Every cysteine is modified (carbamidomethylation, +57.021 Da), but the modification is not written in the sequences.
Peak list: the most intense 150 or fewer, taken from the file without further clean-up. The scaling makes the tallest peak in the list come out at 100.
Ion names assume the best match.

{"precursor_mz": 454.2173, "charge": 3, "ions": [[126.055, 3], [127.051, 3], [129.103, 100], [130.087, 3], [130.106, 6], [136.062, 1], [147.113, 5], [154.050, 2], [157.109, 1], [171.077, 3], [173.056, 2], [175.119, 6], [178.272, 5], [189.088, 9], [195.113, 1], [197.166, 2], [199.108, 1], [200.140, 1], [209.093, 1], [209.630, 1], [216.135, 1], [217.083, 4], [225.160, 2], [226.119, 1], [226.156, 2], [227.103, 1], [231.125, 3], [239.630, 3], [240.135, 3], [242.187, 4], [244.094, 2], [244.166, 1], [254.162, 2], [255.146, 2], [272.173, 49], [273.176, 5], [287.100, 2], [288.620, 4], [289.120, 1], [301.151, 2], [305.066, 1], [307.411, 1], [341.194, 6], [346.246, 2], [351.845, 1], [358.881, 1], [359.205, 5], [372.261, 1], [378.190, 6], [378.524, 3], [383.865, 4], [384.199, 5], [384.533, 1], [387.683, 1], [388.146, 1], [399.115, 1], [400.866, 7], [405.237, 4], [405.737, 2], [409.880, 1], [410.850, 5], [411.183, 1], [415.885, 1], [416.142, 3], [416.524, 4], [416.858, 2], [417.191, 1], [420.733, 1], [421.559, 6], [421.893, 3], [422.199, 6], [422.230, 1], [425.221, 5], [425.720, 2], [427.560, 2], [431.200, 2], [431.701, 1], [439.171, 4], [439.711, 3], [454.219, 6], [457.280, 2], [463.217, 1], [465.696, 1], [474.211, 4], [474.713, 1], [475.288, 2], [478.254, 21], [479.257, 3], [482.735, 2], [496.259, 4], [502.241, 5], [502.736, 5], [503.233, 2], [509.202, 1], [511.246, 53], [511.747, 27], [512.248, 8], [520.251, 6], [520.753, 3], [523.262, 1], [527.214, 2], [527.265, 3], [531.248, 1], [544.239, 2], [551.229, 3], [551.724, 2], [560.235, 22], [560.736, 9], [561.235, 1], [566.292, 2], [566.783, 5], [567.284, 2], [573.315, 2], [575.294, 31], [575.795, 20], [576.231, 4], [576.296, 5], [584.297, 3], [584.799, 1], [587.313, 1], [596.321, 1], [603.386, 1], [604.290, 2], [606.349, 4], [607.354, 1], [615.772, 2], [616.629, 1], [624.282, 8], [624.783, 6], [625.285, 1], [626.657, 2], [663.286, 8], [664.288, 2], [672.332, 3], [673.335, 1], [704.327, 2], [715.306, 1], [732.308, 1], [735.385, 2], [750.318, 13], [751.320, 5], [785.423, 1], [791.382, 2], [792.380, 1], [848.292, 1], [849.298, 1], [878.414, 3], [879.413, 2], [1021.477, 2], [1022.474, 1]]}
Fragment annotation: 175.119 -> y1 +R, 272.173 -> y2 +P, 439.171 -> y3 +S(ph), 576.231 -> y4 +H, 288.620 -> y4++, 704.327 -> y5 +K, 474.211 -> y7++ +NE, 560.235 -> y9++ +GD, 624.282 -> y10++ +K, 416.524 -> y10+++, 242.187 -> b2 +LK, 785.423 -> b7, 157.109 -> y1-H2O, 254.162 -> y2-H2O, 255.146 -> y2-NH3, 341.194 -> y3-H3PO4, 478.254 -> y4-H3PO4, 239.630 -> y4-H3PO4++, 606.349 -> y5-H3PO4, 735.385 -> y6-H3PO4, 425.221 -> y7-H3PO4++, 465.696 -> y7-NH3++, 482.735 -> y8-H3PO4++, 1021.477 -> y9-H3PO4, 551.229 -> y9-H2O++, 575.294 -> y10-H3PO4++, 615.772 -> y10-NH3++, 225.160 -> b2-NH3, 199.108 -> b4-NH3++, 496.259 -> b9-H3PO4++, 421.559 -> precursor-H3PO4+++, 454.219 -> precursor+++, 173.056 -> int GD, 244.094 -> int NE, 287.100 -> int GDN, 301.151 -> int KGD, 305.066 -> int HS(ph), 416.142 -> int GDNE, 273.176 -> y2 isotope, 289.120 -> y4++ isotope, 416.858 -> y10+++ isotope, 417.191 -> y10+++ 2nd isotope, 421.893 -> precursor-H3PO4+++ isotope, 422.230 -> precursor-H3PO4+++ 2nd isotope, 425.720 -> y7-H3PO4++ isotope, 474.713 -> y7++ isotope, 479.257 -> y4-H3PO4 isotope, 551.724 -> y9-H2O++ isotope, 560.736 -> y9++ isotope, 561.235 -> y9++ 2nd isotope, 575.795 -> y10-H3PO4++ isotope, 576.296 -> y10-H3PO4++ 2nd isotope, 607.354 -> y5-H3PO4 isotope, 624.783 -> y10++ isotope, 625.285 -> y10++ 2nd isotope, 1022.474 -> y9-H3PO4 isotope
Peptide candidates:
1. LKGDNEKHS(ph)PR (prob. 99%)
Mass error: +0.3 ppm; Explained intensity: 41%; Bonds covered: 8 of 10; Stretches of unproven order: G3-D4, N5-E6

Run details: Species listed for the study: Saccharomyces cerevisiae and Homo sapiens. Sample conditions: extract: phosphopeptides (Fe(III)-IMAC enrichment). The spectra were recorded on Orbitrap Fusion Lumos.